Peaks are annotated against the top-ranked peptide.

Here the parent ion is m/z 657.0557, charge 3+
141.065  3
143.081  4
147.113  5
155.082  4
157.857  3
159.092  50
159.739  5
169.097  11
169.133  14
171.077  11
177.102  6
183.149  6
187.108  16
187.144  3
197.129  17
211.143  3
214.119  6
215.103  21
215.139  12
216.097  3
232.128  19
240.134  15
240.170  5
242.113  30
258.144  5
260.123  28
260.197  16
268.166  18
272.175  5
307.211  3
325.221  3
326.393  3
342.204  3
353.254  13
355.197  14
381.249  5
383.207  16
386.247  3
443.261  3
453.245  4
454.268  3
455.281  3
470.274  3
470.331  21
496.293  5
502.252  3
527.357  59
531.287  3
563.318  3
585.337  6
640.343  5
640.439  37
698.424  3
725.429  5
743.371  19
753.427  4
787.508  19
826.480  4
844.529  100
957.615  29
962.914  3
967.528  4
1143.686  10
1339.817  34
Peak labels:
* 147.113 = y1
* 155.082 = internal GP
* 159.092 = immonium W
* 169.133 = internal PV-28
* 183.149 = internal PI-28
* 187.144 = y3^2
* 197.129 = internal PV
* 211.143 = internal PI
* 215.139 = internal TI
* 232.128 = a2
* 240.134 = internal EK-18
* 242.113 = b2-18
* 258.144 = internal EK
* 260.123 = b2
* 260.197 = y2
* 268.166 = internal LGP
* 325.221 = internal KPV
* 355.197 = b3-18
* 381.249 = internal LGPI
* 383.207 = internal PVW
* 454.268 = internal EKPV
* 470.331 = y4
* 496.293 = internal PVWL
* 502.252 = b4
* 527.357 = y5
* 563.318 = b9^2
* 640.439 = y6
* 787.508 = y7
* 844.529 = y8
* 957.615 = y9
* 1143.686 = y10
* 1339.817 = y12
Peptide: [Carbamidomethyl]-TTIEKPVWLGFLGPIIK (75%)

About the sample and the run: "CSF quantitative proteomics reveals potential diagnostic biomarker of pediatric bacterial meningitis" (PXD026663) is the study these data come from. The origin of the sample is Homo sapiens. Conditions of this sample: material: cerebrospinal fluid. Peptides were generated by digestion with trypsin. Instrument = Q Exactive. Peaks come from MaxQuant's processed lists, in which most multiply charged fragments are given as 1+.